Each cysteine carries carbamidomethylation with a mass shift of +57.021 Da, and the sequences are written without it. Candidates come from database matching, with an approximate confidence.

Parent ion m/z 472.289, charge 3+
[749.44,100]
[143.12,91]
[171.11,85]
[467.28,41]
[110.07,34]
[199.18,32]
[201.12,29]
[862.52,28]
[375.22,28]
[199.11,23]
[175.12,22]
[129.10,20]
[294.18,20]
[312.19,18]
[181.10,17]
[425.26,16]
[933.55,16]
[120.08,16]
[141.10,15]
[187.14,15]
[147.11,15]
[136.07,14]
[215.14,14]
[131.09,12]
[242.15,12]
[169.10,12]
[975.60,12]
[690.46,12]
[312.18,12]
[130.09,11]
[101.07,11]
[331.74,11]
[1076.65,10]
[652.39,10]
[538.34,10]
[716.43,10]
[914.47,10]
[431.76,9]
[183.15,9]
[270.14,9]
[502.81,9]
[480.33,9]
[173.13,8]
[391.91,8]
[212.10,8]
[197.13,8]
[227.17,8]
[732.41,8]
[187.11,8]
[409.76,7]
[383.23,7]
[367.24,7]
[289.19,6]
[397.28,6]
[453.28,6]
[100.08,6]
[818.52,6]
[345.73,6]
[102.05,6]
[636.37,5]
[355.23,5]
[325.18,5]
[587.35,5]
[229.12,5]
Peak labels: y1 +R 175.12; y2 +H 312.18; y3 +L 425.26; y4 +I 538.34; y5 +N 652.39; y6 +P 749.44; y6 2+ 375.22; y7 +L 862.52; y7 2+ 431.76; y8 +I 975.60; y9 +T 1076.65; y10 2+ +P 587.35; y10 3+ 391.91; b2 +AV 171.11; b3 +A 242.15; y6-NH3 732.41; a2 143.12; internal AP-CO 141.10; internal AP 169.10; internal PT-H2O 181.10; internal TI-CO 187.14; internal TI-H2O 197.13; internal PT 199.11; internal IL-CO 199.18; internal PN 212.10; internal TI 215.14; internal IL 227.17; internal APT 270.14; internal PTI-H2O 294.18; internal PTI 312.19; internal LPN 325.18; internal APTI 383.23; internal PTILPN 636.37; imm(H) 110.07
Suggested sequence: AVAPTILPNILHR 99%
Modifications: none
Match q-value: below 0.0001
Protein: Cystathionine beta-synthase (CBS, A0A671XCX4)
Residues: 95-107
Species: Sparus aurata
Order taken from the database: A1-V2

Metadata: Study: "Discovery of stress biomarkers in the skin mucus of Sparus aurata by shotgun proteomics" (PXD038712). Sample from Sparus aurata. Sample conditions: material: skin mucus; treatment: hypoxia. Proteins were proteolysed with trypsin. Instrument of acquisition: Q Exactive.